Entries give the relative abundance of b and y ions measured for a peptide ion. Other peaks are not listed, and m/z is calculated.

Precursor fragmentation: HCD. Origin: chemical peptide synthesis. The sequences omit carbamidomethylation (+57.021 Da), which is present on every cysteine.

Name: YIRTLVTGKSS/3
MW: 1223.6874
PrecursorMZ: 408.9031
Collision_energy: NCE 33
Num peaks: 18
106.050 76 y1
193.082 114 y2
217.132 25 b3^2
240.127 101 y5^2
267.655 101 b4^2
277.155 63 b2
289.661 13 y6^2
321.177 253 y3
324.197 38 b5^2
378.198 455 y4
433.256 240 b3
474.777 89 y9^2
479.246 759 y5
531.319 89 y10^2
534.303 519 b4
578.314 101 y6
647.388 999 b5
746.456 114 b6

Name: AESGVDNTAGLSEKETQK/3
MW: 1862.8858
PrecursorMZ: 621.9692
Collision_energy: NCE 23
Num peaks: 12
201.087 291 b2
288.119 52 b3
444.209 21 b5
545.791 10 y10^2
596.314 10 y11^2
653.336 52 y12^2
710.849 250 y13^2
760.384 62 y14^2
788.894 198 y15^2
832.410 999 y16^2
849.431 10 y7
896.932 10 y17^2

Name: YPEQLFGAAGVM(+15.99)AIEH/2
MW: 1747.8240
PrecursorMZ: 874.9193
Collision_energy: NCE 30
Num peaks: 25
156.077 999 y1
261.123 370 b2
285.119 559 y2
390.166 370 b3
398.203 200 y3
469.241 350 y4
518.225 490 b4
616.276 220 y5
631.309 350 b5
715.344 90 y6
772.366 310 y7
778.377 200 b6
793.388 150 y15^2
835.398 90 b7
843.403 639 y8
906.436 140 b8
914.440 160 y9
971.461 539 y10
977.473 100 b9
1034.494 130 b10
1118.530 569 y11
1133.563 150 b11
1231.614 160 y12
1464.719 40 b14
1488.715 70 y14

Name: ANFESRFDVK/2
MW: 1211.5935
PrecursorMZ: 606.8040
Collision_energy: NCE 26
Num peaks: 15
147.113 180 y1
186.087 100 b2
246.181 839 y2
333.156 30 b3
484.217 20 b8^2
508.277 10 y4
514.264 120 y8^2
571.285 90 y9^2
705.331 20 b6
751.410 80 y6
852.400 10 b7
880.452 80 y7
967.427 999 b8
1027.521 110 y8
1066.495 180 b9

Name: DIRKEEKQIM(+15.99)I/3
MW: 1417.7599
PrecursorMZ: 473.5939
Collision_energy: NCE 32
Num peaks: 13
132.102 833 y1
229.118 83 b2
279.137 333 y2
321.682 250 b5^2
385.219 166 b3
386.203 166 b6^2
450.251 333 b7^2
513.314 333 b4
514.280 666 b8^2
570.822 999 b9^2
595.832 166 y9^2
642.357 83 b5
644.340 583 b10^2

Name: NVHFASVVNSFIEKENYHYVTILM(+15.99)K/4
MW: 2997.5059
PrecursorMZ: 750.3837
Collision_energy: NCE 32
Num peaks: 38
147.113 450 y1
214.119 350 b2
294.148 599 y2
351.178 999 b3
378.195 100 b7^2
407.232 549 y3
427.730 150 b8^2
484.751 100 b9^2
498.246 400 b4
510.781 200 y8^2
528.267 250 b10^2
569.283 450 b5
599.647 100 y14^3
621.364 599 y5
649.334 200 y10^2
656.315 599 b6
706.013 150 b18^3
713.855 150 y11^2
715.694 150 y17^3
720.432 350 y6
722.865 100 b13^2
748.717 150 y18^3
755.383 849 b7
777.903 350 y12^2
793.390 100 b20^3
827.073 100 b21^3
834.430 300 y21^3
842.424 749 y13^2
854.452 649 b8
883.496 599 y7
898.966 500 y14^2
908.455 300 b16^2
972.500 250 y15^2
989.987 200 b17^2
1016.016 150 y16^2
1020.555 250 y8
1073.038 350 y17^2
1202.595 100 b11